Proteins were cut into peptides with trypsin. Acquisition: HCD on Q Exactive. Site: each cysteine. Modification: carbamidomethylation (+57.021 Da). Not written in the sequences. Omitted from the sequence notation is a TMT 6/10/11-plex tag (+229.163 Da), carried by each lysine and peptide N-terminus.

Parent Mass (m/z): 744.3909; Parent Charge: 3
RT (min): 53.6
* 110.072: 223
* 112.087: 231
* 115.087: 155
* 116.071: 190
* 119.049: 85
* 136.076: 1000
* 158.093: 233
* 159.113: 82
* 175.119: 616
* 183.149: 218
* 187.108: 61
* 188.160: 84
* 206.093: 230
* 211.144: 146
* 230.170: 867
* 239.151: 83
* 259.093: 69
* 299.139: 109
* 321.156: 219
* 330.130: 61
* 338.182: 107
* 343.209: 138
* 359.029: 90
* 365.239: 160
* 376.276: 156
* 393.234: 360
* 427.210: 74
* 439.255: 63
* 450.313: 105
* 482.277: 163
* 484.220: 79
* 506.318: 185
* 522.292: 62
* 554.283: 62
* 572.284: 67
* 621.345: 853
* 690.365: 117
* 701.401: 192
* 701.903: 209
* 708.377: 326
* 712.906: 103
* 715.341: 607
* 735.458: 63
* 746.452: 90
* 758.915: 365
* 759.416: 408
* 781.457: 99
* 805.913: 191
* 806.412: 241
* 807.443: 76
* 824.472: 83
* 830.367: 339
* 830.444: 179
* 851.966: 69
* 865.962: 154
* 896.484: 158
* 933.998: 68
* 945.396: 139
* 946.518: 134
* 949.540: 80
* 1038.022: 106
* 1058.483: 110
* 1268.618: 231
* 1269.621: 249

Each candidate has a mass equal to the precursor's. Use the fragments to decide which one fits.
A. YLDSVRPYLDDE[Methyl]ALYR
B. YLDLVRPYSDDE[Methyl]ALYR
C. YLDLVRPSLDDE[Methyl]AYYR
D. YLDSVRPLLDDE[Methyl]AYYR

Candidate D: YLDSVRPLLDDE[Methyl]AYYR.

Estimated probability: 90%
Assigned peaks:
* 112.09 = imm. R-NH3
* 136.08 = imm. Y
* 158.09 = y1-NH3
* 159.11 = SV-CO internal
* 175.12 = y1
* 183.15 = PL-CO internal
* 187.11 = SV internal
* 211.14 = PL internal
* 230.17 = tag ion
* 259.09 = DE[Methyl] internal
* 321.16 = y2-NH3
* 330.13 = DE[Methyl]A internal
* 338.18 = y2
* 343.21 = SVR internal
* 365.24 = a1
* 393.23 = b1
* 439.26 = PLLD internal
* 482.28 = b6++
* 484.22 = y3-NH3
* 506.32 = b2
* 522.29 = b7-NH3++
* 554.28 = PLLDD internal
* 572.28 = y4
* 621.35 = b3
* 690.37 = b4-H2O
* 701.40 = b10++
* 701.90 = b10++ iso1
* 708.38 = b4
* 715.34 = y5
* 758.92 = b11++
* 759.42 = b11++ iso1
* 805.91 = y13++
* 806.41 = y13++ iso1
* 807.44 = b5
* 830.37 = y6
* 830.44 = b12++
* 865.96 = b13++
* 945.40 = y7
* 946.52 = b6-NH3
* 1058.48 = y8
* 1268.62 = y10
* 1269.62 = y10 iso1